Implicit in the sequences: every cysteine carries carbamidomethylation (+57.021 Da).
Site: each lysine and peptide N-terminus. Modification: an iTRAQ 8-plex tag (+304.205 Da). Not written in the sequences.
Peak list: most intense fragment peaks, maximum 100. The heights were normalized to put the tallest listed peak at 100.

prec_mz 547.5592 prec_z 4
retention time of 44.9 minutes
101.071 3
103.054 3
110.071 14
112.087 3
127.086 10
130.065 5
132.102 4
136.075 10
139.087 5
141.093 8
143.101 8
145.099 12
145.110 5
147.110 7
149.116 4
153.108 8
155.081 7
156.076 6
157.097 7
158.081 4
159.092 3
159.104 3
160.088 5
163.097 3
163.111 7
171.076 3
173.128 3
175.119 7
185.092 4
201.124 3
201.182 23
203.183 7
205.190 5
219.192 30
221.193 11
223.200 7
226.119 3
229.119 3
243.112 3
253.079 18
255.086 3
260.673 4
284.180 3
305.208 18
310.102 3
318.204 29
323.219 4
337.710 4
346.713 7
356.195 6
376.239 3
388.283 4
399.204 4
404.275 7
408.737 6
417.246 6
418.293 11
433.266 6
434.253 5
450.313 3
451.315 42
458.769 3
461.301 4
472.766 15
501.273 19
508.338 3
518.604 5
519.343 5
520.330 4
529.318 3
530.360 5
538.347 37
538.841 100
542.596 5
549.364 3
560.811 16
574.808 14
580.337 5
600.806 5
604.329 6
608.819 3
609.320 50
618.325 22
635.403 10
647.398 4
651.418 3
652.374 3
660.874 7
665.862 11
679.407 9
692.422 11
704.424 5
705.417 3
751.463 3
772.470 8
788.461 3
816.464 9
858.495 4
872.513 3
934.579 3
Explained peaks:
m/z 609.320: b(8)-18^2
m/z 451.315: y(1)
m/z 538.347: y(2)
m/z 318.204: y(3)^2
m/z 618.325: b(8)^2
m/z 501.273: b(6)^2
m/z 305.208: cleaved tag
m/z 472.766: b(5)^2
m/z 574.808: b(7)^2
m/z 110.071: imm(H)
m/z 665.862: b(9)-18^2
m/z 692.422: y(4)
m/z 635.403: y(3)
m/z 679.407: b(3)
m/z 816.464: b(4)
m/z 346.713: y(4)^2
m/z 408.737: b(4)^2
m/z 433.266: b(1)
m/z 580.337: b(2)
m/z 260.673: y(2)-18^2
m/z 520.330: y(2)-18
m/z 337.710: y(4)-18^2
m/z 101.071: imm(Q)
m/z 651.418: a(3)
Interpretation: QFVHQGFSIFGPSK [0.99]
Modified residues: only the fixed ones; Bond coverage: 12 of 13; Order not shown by the fragments: I9-F10

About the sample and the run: Sample from Penaeus vannamei. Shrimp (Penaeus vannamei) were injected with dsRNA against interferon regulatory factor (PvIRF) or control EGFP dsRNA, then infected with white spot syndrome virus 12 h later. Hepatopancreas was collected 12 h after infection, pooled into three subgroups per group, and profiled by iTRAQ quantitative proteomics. Sample conditions: material: hepatopancreas; treatment: white spot syndrome virus infection; time: 12 h post infection. The proteins had been digested by trypsin. Acquisition instrument: Q Exactive HF.